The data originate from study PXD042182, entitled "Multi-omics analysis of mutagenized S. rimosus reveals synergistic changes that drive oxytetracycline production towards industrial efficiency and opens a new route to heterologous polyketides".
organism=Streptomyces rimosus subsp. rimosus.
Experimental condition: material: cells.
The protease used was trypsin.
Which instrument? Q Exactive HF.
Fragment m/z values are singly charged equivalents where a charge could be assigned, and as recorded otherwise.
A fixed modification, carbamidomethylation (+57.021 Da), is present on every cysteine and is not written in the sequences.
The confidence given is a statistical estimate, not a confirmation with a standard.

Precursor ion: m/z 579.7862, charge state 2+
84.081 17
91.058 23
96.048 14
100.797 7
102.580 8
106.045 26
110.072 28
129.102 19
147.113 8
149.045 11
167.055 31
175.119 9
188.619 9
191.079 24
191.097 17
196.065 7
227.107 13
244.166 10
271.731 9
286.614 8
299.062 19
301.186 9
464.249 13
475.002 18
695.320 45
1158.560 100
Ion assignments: 147.113 -> y_1; 244.166 -> y_2; 301.186 -> y_3; 464.249 -> y_4; 695.320 -> b_6; 129.102 -> y_1-H2O; 1158.560 -> prec; 84.081 -> immonium K-NH3; 110.072 -> immonium H
Rank 1: RTAHNDYGPK (fairly confident)
PTMs: none
Molecular formula: C49H75N17O16
Theoretical neutral mass: 1157.5578 Da
Precursor mass error: +0.1 ppm
Intensity explained: 50%
Bonds covered: 4 of 9
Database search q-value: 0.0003
Neutral mass: 1157.558 Da